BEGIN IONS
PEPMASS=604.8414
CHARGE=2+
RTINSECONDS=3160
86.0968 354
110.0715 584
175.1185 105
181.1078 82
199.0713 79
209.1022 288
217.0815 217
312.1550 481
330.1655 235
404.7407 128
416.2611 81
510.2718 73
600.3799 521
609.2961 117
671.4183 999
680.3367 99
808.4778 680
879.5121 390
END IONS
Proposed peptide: DTLAHAALIAGR
Estimated confidence: 0.99
Alternative assignments: none close
Formula: C52H89N17O16
Monoisotopic mass: 1207.6673 Da
Precursor error: +0.8 ppm
Intensity explained: 99%
Protein match: Histidine ammonia-lyase (hutH, A0A4Y4B6W9)
Observed mass: 1207.668 Da
Residues whose order the peaks leave open: D1-T2, I9-G11
Marked peaks: 86.0968 immonium L/I, 110.0715 immonium H, 175.1185 y1, 181.1078 internal AH-CO, 199.0713 b2-H2O, 209.1022 internal AH, 217.0815 b2, 312.1550 b3-H2O, 330.1655 b3, 404.7407 y8++, 416.2611 y4, 600.3799 y6, 609.2961 b6, 671.4183 y7, 680.3367 b7, 808.4778 y8, 879.5121 y9

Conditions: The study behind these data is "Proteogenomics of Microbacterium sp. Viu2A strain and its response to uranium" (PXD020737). Derived from Microbacterium sp. Experimental condition: strain: Viu2A. Digestion of the proteins employed trypsin. The instrument was Q Exactive HF.